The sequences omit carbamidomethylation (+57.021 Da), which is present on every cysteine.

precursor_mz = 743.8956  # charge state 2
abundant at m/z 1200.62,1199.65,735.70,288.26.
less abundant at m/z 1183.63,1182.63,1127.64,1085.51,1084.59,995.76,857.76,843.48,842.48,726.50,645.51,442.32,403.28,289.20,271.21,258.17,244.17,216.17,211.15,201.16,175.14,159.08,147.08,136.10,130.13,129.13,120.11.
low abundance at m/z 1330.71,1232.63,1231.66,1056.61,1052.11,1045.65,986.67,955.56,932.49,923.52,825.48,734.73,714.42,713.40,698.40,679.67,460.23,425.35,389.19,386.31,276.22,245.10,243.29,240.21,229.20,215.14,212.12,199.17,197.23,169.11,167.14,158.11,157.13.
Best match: RVGELSAELEDLR
Posterior probability: 99%
Other possibilities: n/a
Chemical formula: C62H107N19O23
Theoretical neutral mass: 1485.7787 Da
Precursor mass error: -1.4 ppm
Matched intensity: 63%
Backbone bonds with an ion: 10 of 12
Fragment ions: 288.26 y2, 1199.65 b11, 1200.62 b11 isotope, 129.13 a1, 175.14 y1, 1182.63 b11-NH3, 842.48 b8, 1183.63 b11-NH3 isotope, 1084.59 b10, 442.32 b4, 645.51 y5, 271.21 y2-NH3, 843.48 b8 isotope, 403.28 y3, 1085.51 b10 isotope, 713.40 b7, 1231.66 y11, 1045.65 y9, 425.35 b4-NH3, 932.49 y8, 955.56 b9, 1056.61 a10, 386.31 y3-NH3, 1330.71 y12, 158.11 y1-NH3, 157.13 y1-H2O, 825.48 b8-NH3, 1232.63 y11 isotope

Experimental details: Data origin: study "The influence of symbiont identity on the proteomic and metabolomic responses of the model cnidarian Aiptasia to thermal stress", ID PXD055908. Species: Exaiptasia diaphana. Experimental condition: material: host tissue fraction (symbionts removed). Proteins were proteolysed with trypsin. Acquisition: HCD on Orbitrap Fusion Lumos. Fragment masses are of low resolution, good to about 0.5 m/z.